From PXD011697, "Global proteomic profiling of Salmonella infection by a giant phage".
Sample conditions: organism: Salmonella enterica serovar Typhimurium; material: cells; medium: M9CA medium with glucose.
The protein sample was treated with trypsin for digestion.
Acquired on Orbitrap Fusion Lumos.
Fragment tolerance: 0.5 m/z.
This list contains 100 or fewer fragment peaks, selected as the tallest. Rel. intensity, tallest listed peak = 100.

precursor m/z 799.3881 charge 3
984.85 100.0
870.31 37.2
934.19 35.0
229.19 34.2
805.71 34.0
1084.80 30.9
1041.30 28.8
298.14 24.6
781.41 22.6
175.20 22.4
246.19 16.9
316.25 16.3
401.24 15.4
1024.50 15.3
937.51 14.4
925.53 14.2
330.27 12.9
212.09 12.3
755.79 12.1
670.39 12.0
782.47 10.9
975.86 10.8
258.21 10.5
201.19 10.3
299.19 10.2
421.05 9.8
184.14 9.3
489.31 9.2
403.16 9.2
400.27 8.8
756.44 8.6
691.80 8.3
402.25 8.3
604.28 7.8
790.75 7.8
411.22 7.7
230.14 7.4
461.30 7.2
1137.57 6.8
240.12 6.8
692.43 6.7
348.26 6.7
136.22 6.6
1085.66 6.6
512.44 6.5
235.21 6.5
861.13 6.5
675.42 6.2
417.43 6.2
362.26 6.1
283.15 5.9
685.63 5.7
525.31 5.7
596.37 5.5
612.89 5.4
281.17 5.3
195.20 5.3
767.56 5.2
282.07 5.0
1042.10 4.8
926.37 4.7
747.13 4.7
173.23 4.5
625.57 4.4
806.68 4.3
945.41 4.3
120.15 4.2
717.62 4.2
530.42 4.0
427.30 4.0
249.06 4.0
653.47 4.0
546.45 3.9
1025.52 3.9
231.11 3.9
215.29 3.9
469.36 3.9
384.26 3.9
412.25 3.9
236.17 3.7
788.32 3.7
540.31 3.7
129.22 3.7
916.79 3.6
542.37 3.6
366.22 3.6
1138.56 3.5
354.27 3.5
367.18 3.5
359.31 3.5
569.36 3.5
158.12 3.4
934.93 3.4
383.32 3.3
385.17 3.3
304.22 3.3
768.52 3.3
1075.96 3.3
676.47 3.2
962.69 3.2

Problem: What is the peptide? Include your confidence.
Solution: NNSLTQEVQSAQHQREELER
Reliability: confident, 99%

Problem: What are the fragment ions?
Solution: {"y1": 175.20, "a2": 201.19, "b2-NH3": 212.09, "b2": 229.19, "b3-H2O": 298.14, "y2": 304.22, "b3": 316.25, "y3-NH3": 400.27, "a4": 401.24, "b4-H2O": 411.22, "y3": 417.43, "b5": 530.42, "y4": 546.45, "y5": 675.42, "y5+i": 676.47, "y11^2": 691.80, "y13^2": 805.71, "y14^2": 870.31, "y15^2": 934.19, "y16^2": 984.85, "y17^2": 1041.30, "y18^2": 1084.80}

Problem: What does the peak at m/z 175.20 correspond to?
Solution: m/z 175.20 is due to y1, that is, the last residue (R), charge 1+.

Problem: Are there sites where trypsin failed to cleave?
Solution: The number of missed sites is 1: after R15.